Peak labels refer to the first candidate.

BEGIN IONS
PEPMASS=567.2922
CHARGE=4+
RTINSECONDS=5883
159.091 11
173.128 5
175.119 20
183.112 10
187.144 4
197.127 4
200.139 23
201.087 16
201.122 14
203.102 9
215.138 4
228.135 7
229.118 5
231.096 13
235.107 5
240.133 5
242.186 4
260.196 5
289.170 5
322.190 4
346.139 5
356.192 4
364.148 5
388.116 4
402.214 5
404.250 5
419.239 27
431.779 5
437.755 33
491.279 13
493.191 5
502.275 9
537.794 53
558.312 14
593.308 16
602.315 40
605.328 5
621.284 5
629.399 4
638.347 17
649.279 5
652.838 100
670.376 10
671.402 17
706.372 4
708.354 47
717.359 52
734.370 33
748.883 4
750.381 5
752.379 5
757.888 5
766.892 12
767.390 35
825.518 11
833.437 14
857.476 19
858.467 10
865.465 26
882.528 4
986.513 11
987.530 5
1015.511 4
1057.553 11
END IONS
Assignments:
159.091  imm W
175.119  y1
201.087  int AE
201.122  int EV-28
203.102  int ET-28
229.118  int EV
231.096  int ET
235.107  int YA
242.186  b2
322.190  y2
346.139  int EYA-18
364.148  int EYA
402.214  y3-17
419.239  y3
437.755  y6^2+
493.191  int EYAE
502.275  y7^2+
537.794  y8^2+
558.312  y4-17
593.308  y9-18^2+
602.315  y9^2+
605.328  b5
652.838  y10^2+
671.402  y5-17
706.372  a6
708.354  y11-18^2+
717.359  y11^2+
734.370  b6
757.888  y12-18^2+
766.892  y12^2+
833.437  b7
857.476  y6-17
986.513  y7-17
1057.553  y8-17
Best hit: LKEYAEVETEAEWIRPFR, high
Modified residues: none
Error: -1.4 ppm
Matched intensity: 72%
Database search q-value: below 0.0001
Neutral mass: 2265.140 Da
Order not fixed by the main ion series: L1-K2, E3-A5, W13-R15

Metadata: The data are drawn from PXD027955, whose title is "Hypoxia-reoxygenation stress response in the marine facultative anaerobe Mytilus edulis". The material is from Mytilus edulis. Sample conditions: material: digestive gland mitochondria; extract: phosphoprotein enrichment; treatment: normoxic control. Proteolysis: trypsin. Mass spectrometer: Q Exactive.